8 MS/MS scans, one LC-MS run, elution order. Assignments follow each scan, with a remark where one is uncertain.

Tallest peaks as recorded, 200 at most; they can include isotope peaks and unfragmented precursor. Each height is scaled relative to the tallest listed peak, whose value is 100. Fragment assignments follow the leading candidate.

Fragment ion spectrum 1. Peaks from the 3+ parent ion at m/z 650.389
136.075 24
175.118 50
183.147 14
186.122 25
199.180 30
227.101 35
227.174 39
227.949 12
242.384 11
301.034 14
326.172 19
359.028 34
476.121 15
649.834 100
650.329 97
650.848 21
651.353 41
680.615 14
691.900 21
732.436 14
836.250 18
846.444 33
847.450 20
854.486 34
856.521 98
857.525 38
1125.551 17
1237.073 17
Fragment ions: none
Proposed peptide: no peptide assigned

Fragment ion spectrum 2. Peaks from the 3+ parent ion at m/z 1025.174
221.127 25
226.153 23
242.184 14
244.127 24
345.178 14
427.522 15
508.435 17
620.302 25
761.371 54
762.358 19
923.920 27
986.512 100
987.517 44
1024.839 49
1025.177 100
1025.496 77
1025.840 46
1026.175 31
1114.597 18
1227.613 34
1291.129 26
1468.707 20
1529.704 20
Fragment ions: none
Proposed peptide: no peptide assigned

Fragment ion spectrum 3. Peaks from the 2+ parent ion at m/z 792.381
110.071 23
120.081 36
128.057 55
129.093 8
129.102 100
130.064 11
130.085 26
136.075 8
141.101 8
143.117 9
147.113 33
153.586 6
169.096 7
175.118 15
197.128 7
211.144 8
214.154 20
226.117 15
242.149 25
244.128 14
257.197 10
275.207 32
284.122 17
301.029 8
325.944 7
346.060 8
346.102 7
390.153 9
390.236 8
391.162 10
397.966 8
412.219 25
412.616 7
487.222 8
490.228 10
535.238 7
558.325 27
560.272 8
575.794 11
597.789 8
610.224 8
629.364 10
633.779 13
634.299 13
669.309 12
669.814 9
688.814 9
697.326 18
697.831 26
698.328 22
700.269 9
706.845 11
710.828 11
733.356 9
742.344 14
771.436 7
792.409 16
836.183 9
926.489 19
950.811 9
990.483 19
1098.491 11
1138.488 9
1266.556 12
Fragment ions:
m/z 175.118: y1
m/z 742.344: b7
m/z 1098.491: b11
Proposed peptide: KQPDSGETPSAPVDR
Est. probability: 50%
Alternatives: none

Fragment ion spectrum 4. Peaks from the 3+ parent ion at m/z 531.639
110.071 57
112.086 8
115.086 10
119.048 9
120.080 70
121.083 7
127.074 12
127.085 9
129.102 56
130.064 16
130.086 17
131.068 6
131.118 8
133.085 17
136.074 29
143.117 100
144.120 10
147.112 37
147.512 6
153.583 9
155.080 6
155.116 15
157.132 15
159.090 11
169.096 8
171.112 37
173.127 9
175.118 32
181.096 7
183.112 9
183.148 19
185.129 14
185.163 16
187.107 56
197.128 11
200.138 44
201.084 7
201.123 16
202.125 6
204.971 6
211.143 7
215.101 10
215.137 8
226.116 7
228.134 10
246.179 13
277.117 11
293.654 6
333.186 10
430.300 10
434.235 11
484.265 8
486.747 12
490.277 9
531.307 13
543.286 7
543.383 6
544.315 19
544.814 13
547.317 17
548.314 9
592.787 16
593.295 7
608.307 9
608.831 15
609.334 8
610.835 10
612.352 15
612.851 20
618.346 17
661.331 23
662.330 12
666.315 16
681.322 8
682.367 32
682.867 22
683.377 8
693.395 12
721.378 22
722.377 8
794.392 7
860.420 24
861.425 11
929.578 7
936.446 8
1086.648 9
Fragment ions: none
Proposed peptide: unidentified

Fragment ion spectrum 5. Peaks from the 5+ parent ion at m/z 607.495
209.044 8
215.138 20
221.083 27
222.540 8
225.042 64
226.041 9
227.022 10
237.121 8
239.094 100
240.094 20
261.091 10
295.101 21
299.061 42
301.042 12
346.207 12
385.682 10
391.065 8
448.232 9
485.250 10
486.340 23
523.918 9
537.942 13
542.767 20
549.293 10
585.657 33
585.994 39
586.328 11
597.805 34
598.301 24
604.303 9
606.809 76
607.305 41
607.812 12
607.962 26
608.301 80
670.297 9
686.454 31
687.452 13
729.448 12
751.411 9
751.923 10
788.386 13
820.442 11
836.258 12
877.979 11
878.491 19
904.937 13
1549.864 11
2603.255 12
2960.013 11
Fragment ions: none
Proposed peptide: no reliable match

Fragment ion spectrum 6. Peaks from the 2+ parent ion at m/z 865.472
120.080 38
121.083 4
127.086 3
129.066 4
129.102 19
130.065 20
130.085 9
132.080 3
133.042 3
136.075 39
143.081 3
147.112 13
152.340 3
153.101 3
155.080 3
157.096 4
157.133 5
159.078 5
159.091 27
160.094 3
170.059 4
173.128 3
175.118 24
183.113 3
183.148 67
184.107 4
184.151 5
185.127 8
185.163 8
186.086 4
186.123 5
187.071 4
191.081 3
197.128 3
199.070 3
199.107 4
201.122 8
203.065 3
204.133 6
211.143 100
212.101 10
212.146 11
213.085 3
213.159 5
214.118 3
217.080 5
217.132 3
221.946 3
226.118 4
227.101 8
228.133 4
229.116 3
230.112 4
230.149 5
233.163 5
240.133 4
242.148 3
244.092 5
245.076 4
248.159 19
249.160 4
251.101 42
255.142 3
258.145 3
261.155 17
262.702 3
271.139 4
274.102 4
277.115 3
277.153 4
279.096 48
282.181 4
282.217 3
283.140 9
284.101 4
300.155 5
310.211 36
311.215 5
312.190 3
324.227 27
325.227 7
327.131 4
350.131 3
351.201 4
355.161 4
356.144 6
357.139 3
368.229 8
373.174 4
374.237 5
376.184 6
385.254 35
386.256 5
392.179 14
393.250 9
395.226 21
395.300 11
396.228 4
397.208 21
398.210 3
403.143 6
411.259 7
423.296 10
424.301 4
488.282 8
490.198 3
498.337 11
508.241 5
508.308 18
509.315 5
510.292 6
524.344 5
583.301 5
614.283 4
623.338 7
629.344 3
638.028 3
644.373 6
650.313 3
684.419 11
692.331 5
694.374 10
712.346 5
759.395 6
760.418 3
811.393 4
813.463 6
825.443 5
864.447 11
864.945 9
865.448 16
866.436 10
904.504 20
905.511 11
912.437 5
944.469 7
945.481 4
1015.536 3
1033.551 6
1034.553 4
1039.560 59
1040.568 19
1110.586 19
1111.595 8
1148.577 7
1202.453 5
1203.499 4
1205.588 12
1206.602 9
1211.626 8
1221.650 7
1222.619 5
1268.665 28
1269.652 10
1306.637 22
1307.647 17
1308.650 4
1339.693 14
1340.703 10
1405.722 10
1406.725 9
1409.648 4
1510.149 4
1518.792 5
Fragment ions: none
Proposed peptide: no confident match
Some peaks fit a peptide that may have been co-isolated: IPLVTGDEPIADIFTK (2+), giving y1 147.112, b2 211.143, y2 248.159, b3 324.227, y3 395.226, b4 423.296, b5 524.344, y5 623.338, y6 694.374, y9 1033.551, y10 1148.577, y13 1405.722

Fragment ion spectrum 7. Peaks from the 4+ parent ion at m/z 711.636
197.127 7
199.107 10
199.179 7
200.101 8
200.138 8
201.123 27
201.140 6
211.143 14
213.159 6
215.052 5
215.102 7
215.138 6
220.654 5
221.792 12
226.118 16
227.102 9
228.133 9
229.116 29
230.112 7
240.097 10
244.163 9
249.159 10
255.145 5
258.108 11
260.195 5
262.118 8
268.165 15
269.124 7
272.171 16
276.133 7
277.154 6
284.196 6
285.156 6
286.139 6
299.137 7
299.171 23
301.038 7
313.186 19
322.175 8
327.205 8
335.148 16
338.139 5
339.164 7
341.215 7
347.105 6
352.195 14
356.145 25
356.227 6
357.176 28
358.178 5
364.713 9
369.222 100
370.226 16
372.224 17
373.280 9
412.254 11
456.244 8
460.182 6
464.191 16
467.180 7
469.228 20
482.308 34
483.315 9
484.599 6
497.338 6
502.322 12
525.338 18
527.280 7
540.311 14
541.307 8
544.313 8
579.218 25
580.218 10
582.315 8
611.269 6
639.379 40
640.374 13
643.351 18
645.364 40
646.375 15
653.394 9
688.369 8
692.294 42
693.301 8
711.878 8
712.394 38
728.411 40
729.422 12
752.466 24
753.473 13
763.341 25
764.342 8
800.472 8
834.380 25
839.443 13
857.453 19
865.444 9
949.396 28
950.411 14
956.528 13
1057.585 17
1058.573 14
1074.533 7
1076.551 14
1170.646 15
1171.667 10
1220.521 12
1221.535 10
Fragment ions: none
Proposed peptide: no confident match

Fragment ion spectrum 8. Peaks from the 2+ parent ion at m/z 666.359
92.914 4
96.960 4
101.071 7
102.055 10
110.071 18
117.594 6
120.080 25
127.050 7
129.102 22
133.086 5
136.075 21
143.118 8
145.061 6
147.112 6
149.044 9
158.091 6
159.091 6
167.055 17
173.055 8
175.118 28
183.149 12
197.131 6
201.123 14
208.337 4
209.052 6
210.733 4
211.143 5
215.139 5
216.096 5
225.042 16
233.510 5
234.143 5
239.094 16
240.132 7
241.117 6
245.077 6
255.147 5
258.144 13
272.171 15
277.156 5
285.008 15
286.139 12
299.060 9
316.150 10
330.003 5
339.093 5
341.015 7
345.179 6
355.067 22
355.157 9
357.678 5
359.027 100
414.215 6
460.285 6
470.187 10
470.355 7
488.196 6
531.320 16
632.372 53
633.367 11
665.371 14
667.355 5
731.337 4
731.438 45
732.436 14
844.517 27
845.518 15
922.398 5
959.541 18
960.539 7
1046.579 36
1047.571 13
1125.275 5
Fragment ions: none
Proposed peptide: unassigned

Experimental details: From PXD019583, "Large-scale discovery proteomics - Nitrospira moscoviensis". Organism of origin: Nitrospira moscoviensis. Recorded for this sample: run type: fraction series; strain: M-1; genome: NZ_CP011801.1; material: cells; medium: NOB mineral salts medium with nitrite; setting: membrane bioreactor, steady state; extract: soluble protein fraction, high pH reversed-phase fractionated; fraction: high pH fraction 6. Protease for the digest: trypsin. MS used: Q Exactive.